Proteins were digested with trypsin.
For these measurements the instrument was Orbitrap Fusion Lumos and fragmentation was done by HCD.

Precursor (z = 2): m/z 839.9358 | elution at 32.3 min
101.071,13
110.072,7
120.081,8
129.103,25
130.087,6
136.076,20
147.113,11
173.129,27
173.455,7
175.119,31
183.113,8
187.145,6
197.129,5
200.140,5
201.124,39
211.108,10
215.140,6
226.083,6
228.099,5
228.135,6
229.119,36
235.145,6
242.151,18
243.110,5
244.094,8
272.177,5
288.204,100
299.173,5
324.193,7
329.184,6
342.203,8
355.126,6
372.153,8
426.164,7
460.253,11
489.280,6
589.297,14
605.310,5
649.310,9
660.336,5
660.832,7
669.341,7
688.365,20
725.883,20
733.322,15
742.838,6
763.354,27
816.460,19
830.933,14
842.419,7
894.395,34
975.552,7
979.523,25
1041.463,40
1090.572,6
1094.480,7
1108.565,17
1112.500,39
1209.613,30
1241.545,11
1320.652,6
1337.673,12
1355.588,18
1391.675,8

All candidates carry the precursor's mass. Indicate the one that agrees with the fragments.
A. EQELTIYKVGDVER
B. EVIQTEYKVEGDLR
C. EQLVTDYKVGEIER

Option B: EVIQTEYKVEGDLR. Matching the b and y ions to the spectrum gives 2 for A, 17 for B and 5 for C.

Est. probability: 99%
Ion assignments: y2 (288.204), a2 (201.124), b2 (229.119), y1 (175.119), y10 (1209.613), y8 (979.523), y6 (688.365), imm Y (136.076), y12²⁺ (725.883), y7 (816.460), int IQ (242.151), y9 (1108.565), parent-H2O²⁺ (830.933), y5 (589.297), imm Q (101.071), y11 (1337.673), y4 (460.253), b2-H2O (211.108), b12 (1391.675), b3 (342.203), y11²⁺ (669.341), y11-NH3²⁺ (660.832), b3-H2O (324.193), b9 (1090.572), y11-NH3 (1320.652), y11-H2O²⁺ (660.336), y10²⁺ (605.310)